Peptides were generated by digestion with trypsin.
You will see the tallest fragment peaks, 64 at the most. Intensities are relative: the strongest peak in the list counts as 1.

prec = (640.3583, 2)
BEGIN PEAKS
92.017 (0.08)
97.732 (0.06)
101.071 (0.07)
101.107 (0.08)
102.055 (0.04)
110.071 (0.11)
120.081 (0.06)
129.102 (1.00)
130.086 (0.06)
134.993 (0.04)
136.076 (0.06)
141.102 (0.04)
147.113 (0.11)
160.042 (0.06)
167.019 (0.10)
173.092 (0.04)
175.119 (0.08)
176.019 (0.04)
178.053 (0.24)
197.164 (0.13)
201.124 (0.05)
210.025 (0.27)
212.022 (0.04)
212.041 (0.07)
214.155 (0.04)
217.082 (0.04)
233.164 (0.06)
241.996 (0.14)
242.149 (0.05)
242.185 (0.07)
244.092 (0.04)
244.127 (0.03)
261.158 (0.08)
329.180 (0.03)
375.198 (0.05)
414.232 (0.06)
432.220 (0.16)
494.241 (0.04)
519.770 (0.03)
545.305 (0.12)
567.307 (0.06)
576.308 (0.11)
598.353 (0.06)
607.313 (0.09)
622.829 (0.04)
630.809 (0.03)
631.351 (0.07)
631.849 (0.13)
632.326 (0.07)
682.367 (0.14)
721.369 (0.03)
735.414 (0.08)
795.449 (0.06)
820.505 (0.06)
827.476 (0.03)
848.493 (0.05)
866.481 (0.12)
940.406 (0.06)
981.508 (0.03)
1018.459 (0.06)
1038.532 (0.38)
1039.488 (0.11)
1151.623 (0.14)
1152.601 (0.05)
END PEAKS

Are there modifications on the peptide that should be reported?
Modifications to report: none.

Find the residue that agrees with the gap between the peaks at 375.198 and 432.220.
The peaks are 57.022 apart, matching glycine (G) with residue mass 57.021.

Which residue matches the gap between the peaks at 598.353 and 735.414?
A difference of 137.061 is observed; it matches histidine (H), residue mass 137.059.

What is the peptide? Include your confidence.
KIGDALHIGGGNK
Confidence in the match: very high
Lower-ranked matches: none

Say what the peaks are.
101.107  a1
110.071  Imm-H
129.102  y1-H2O
130.086  y1-NH3
147.113  y1
242.185  b2
244.092  internal-GDA
244.127  y2-NH3
261.158  y2
375.198  y4
414.232  b4
432.220  y5
519.770  y11^2
545.305  y6
567.307  b12^2
576.308  y12^2
598.353  b6
631.351  parent-H2O^2
631.849  parent-NH3^2
682.367  y7
735.414  b7
795.449  y8
820.505  a8
848.493  b8
866.481  y9
981.508  y10
1038.532  y11
1151.623  y12